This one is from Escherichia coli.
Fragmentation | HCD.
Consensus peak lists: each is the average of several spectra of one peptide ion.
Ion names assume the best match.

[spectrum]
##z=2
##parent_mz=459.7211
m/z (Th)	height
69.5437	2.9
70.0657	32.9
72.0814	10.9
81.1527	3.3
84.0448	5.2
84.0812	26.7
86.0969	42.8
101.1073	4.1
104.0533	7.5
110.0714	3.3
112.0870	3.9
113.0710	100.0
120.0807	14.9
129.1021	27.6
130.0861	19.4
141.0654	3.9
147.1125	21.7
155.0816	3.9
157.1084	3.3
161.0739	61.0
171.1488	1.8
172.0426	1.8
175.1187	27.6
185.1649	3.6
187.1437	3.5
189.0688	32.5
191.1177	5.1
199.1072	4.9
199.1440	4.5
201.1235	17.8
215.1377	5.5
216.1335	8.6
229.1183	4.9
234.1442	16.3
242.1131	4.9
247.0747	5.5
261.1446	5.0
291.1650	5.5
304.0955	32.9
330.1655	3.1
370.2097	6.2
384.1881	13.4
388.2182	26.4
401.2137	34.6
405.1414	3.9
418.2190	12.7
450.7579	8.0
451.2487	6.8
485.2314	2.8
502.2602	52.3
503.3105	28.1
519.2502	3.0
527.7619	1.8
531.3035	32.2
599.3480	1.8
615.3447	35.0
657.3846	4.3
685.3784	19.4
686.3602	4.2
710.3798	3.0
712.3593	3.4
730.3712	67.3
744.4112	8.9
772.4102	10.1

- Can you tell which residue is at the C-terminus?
  Arginine, R.

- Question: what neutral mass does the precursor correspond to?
  917.428 Da, i.e. (m/z − 1.00728) × 2.

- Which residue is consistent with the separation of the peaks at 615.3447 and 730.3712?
  That is a gap of 115.0265, so it matches aspartate (D) (residue mass 115.0269).

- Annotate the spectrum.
  y6 (730.3712), a2 (161.0739), y4 (502.2602), L/I immonium (86.0969), y5 (615.3447), y3 (401.2137), b3 (304.0955), P immonium (70.0657), b2 (189.0688), y1 (175.1187), int. DI-CO (201.1235), y3-NH3 (384.1881), M immonium (104.0533), int. MD (247.0747), int. IT (215.1377), E-H2O immonium (84.0448), int. DI (229.1183), int. TP (199.1072), R-NH3 immonium (112.0870), int. IT-CO (187.1437), y6-H2O (712.3593), y1-H2O (157.1084), int. DIT (330.1655), y4-NH3 (485.2314)

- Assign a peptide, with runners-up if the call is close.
  GMDITPER, 0.99

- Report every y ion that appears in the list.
  y1, y3, y4, y5 and y6.

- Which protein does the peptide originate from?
  Putative ABC transporter arginine-binding protein 2 (artI, P30859), residues 87 to 94; the same sequence is also encoded elsewhere (other genes: 1).